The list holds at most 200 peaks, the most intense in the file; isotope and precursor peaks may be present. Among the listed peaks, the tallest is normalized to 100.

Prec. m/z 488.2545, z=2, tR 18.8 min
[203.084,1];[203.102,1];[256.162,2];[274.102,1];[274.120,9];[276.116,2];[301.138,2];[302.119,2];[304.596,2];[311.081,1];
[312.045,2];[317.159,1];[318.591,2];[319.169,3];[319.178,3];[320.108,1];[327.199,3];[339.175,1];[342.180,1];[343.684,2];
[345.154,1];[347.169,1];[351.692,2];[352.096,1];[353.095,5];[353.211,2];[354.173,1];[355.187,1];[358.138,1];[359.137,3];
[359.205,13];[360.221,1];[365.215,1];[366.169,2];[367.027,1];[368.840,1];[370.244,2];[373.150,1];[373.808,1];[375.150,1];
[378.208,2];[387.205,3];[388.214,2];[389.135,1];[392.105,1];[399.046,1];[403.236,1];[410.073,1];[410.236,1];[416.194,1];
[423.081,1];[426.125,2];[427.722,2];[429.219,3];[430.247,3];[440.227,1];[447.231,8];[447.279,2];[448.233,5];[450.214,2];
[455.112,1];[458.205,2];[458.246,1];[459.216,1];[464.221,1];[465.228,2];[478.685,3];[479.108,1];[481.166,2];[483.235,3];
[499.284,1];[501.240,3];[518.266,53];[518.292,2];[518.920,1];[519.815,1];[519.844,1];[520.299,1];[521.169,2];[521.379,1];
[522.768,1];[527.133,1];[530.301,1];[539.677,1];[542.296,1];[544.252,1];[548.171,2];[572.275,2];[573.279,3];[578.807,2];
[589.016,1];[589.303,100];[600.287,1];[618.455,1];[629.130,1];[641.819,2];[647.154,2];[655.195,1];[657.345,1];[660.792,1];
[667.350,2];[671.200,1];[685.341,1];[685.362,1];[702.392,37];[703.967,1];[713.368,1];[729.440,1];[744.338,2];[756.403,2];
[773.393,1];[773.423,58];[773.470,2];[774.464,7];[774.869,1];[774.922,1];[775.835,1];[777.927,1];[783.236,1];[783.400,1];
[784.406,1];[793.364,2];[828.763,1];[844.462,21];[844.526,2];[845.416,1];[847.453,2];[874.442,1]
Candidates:
1) MAALAAQSGR (0.99)
Molecular formula: C39H70N14O13S
Theoretical neutral mass: 974.4967 Da
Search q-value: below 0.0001
Protein match: 3-hydroxyisobutyrate dehydrogenase (CCNA_01645, A0A0H3C9X7)
Location: 102-111
Neutral mass: 974.494 Da
Fragment matches: 203.084 b2, 274.120 b3, 319.169 y3, 327.199 int(AALA), 351.692 y7++, 378.208 y8-H2O++, 387.205 b4, 429.219 y4-H2O, 430.247 a5, 440.227 b5-H2O, 447.231 y4, 458.246 b5, 501.240 y5-NH3, 518.266 y5, 572.275 y6-NH3, 589.303 y6, 657.345 b7, 685.362 y7-NH3, 702.392 y7, 756.403 y8-NH3, 773.423 y8, 844.462 y9

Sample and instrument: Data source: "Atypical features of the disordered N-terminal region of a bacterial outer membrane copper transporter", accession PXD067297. Source species: Caulobacter vibrioides NA1000. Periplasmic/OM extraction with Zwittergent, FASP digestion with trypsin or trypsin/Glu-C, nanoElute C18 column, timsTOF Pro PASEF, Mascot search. Sample details: strain: NA1000; medium: PYE. Peptides were generated by digestion with trypsin. MS/MS acquired on timsTOF Pro.